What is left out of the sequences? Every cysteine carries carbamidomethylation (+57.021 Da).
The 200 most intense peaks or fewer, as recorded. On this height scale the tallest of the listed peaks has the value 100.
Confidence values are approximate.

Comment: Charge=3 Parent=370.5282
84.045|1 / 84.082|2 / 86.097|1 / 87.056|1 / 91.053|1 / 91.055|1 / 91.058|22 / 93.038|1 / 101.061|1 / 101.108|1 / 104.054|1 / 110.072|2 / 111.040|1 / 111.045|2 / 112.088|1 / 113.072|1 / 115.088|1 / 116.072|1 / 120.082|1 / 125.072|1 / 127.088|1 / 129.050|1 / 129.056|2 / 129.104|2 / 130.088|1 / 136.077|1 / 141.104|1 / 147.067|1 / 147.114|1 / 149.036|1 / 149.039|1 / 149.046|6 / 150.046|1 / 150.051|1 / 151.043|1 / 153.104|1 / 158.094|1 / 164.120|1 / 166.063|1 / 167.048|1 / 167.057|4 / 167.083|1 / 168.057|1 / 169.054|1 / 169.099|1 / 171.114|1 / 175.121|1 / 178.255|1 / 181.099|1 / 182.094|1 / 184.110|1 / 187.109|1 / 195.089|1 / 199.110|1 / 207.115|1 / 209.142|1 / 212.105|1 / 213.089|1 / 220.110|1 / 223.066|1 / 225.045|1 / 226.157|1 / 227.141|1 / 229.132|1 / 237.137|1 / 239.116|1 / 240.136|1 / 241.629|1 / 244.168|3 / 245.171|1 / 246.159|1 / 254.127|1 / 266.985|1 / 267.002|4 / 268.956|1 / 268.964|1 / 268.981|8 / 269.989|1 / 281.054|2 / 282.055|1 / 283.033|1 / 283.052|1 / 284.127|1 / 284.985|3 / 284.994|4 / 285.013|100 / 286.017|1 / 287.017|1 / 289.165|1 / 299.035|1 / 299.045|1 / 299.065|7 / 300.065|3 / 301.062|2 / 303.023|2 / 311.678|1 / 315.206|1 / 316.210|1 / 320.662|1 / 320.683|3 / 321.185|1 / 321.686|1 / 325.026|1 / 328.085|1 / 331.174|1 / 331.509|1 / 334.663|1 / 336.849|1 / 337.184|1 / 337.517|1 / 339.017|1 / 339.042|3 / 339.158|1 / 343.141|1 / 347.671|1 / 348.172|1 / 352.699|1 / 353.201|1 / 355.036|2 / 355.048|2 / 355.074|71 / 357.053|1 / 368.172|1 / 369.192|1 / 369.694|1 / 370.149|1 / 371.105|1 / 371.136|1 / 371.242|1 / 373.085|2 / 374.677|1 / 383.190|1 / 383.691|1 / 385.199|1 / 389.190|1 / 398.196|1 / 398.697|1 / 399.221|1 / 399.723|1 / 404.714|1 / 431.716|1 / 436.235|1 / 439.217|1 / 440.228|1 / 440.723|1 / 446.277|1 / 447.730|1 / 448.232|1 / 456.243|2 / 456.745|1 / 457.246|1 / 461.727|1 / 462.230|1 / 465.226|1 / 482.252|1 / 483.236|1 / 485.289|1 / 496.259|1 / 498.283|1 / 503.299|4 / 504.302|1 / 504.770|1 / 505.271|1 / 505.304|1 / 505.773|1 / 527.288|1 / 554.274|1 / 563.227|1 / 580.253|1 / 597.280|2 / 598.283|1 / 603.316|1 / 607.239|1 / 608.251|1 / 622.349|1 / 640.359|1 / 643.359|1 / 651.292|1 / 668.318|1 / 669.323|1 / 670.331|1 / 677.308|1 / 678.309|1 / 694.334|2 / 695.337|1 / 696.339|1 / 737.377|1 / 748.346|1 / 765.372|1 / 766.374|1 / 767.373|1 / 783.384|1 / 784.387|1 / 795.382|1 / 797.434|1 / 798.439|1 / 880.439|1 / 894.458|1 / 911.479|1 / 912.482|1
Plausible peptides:
  TPNNRPDAPK, 90%
Calculated monoisotopic mass: 1108.5625 Da; Error: +0.2 ppm; Bond coverage: 7 of 9; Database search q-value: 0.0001; Residues the ladder does not order: N4-R5, P6-D7
Annotated peaks:
imm. K-NH3	84.082
imm. N	87.056
imm. K	101.108
imm. R-NH3	112.088
y1-H2O	129.104
y1-NH3	130.088
y1	147.114
a2	171.114
b2-H2O	181.099
b2	199.110
y2-H2O	226.157
y2-NH3	227.141
y2	244.168
y2 isotope	245.171
y3	315.206
y3 isotope	316.210
b7-H2O++	389.190
b7++	398.196
b7++ isotope	398.697
y7++	399.221
y7++ isotope	399.723
y8-NH3++	447.730
y8-NH3++ isotope	448.232
y8++	456.243
y8++ isotope	456.745
y8++ 2nd isotope	457.246
y9-NH3++	496.259
y9++	504.770
y9++ isotope	505.271
y9++ 2nd isotope	505.773
y5	527.288
b7	795.382
y7	797.434
y7 isotope	798.439
y8-NH3	894.458
y8	911.479
y8 isotope	912.482

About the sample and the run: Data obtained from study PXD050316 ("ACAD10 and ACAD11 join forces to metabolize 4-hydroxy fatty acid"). Organism of origin: Homo sapiens. The study examines how ACAD10 and ACAD11 metabolize 4-hydroxy fatty acids and how ACAD10 is internally cleaved during maturation. This dataset contains proteomic analysis of HA-tagged ACAD10 pulled down from HepG2 cells, used to map the internal cleavage site of ACAD10 by searching with trypsin or GluC (semi-specific) digestion settings. The sample: material: cell lysate affinity pull-down; extract: anti-HA pull-down. The proteins were cleaved with trypsin. Instrument: Orbitrap Fusion Lumos (fragmentation by HCD).